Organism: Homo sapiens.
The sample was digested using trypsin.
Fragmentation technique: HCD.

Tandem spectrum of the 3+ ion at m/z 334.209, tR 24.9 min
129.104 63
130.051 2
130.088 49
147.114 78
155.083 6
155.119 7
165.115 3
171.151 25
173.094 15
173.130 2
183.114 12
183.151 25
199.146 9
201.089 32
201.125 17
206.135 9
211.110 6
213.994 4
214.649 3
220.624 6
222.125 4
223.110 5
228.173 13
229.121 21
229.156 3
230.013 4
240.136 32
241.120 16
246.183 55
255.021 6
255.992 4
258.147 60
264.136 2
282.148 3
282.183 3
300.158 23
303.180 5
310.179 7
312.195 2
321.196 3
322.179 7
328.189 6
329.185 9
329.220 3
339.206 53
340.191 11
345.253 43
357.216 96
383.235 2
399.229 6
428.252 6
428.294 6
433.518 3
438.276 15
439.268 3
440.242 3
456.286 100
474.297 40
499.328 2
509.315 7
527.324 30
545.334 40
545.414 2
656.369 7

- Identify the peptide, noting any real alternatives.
  KEVVAEVVK (99%)

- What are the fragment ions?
  m/z 129.10: y1-H2O
m/z 130.09: y1-NH3
m/z 147.11: y1
m/z 171.15: int. VV-CO
m/z 173.09: int. AE-CO
m/z 173.13: y3(2+)
m/z 199.15: int. VV
m/z 201.09: int. AE
m/z 201.13: int. EV-CO
m/z 211.11: int. EV-H2O
m/z 228.17: y2-H2O
m/z 229.12: int. EV
m/z 229.16: y2-NH3
m/z 240.14: b2-H2O
m/z 241.12: b2-NH3
m/z 246.18: y2
m/z 258.15: b2
m/z 282.15: int. VAE-H2O
m/z 300.16: int. VAE
m/z 310.18: int. EVV-H2O
m/z 328.19: int. EVV
m/z 329.22: a3
m/z 339.21: b3-H2O
m/z 340.19: b3-NH3
m/z 345.25: y3
m/z 357.22: b3
m/z 399.23: int. EVVA
m/z 428.25: y8-NH3(2+)
m/z 428.29: a4
m/z 438.28: b4-H2O
m/z 456.29: b4
m/z 474.30: y4
m/z 499.33: a5
m/z 509.32: b5-H2O
m/z 527.32: b5
m/z 545.33: y5
m/z 656.37: b6

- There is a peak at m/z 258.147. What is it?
  m/z 258.147 corresponds to b2, i.e. the first 2 residues (KE), charge 1+.

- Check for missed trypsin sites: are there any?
  The count is 1, after K1.

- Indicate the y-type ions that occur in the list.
  y1, y2, y3, y4 and y5.